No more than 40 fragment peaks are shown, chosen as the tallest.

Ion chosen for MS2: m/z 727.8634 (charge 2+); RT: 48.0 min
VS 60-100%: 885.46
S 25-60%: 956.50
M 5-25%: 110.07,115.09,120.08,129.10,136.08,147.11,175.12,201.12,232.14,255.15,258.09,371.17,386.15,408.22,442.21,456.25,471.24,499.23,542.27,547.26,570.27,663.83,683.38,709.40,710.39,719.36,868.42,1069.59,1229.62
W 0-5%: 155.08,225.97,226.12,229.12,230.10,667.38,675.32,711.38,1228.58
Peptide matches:
1. AGPC(+57.02)LAPLQWEGR [0.99]
Mods: carbamidomethylation on C4 | Molecular formula: C64H99N19O18S | Error: -0.9 ppm | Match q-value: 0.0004 | Observed mass: 1453.712 Da
Ion assignments:
155.08,int. GP
175.12,y1
226.12,b3
230.10,int. PC(+57.02)-CO
232.14,y2
258.09,int. PC(+57.02)
371.17,int. PC(+57.02)L
386.15,b4
442.21,int. PC(+57.02)LA
471.24,a5
499.23,b5
542.27,a6
547.26,y4
570.27,b6
663.83,y11++
675.32,y5
868.42,y7-NH3
885.46,y7
956.50,y8
1069.59,y9
1229.62,y10

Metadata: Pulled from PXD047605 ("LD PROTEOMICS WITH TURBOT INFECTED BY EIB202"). The sample is from Scophthalmus maximus. Conditions of this sample: material: liver lipid droplets; time: 48 hours post-injection; treatment: PBS injection (control). Proteins were digested with trypsin. MS/MS on Q Exactive HF, fragmentation by HCD.